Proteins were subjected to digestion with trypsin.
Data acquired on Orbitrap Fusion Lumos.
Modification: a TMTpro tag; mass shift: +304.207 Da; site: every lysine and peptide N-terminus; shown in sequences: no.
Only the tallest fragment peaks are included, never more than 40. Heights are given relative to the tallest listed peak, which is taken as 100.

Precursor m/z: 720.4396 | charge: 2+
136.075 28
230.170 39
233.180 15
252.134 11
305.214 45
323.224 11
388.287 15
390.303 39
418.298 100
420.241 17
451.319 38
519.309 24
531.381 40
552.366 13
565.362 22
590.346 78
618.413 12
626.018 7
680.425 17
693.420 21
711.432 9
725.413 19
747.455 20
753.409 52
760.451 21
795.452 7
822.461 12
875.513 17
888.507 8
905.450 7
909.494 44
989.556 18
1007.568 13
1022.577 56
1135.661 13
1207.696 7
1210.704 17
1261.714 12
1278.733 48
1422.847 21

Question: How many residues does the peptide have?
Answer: 7 residues long.

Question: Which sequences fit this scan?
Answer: ILSEQNK, 99%

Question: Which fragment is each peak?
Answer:
418.298 → b1
1022.577 → y6
305.214 → whole tag
909.494 → y5
531.381 → b2
390.303 → a1
451.319 → y1
565.362 → y2
693.420 → y3
747.455 → b4
989.556 → b6
875.513 → b5
618.413 → b3
822.461 → y4
711.432 → p-H2O(2+)

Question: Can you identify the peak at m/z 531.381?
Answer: m/z 531.381 is due to b2, that is, the first 2 residues (IL), charge 1+.

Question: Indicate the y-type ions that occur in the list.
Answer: y1, y2, y3, y4, y5 and y6.

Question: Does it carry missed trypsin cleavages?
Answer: Zero missed sites.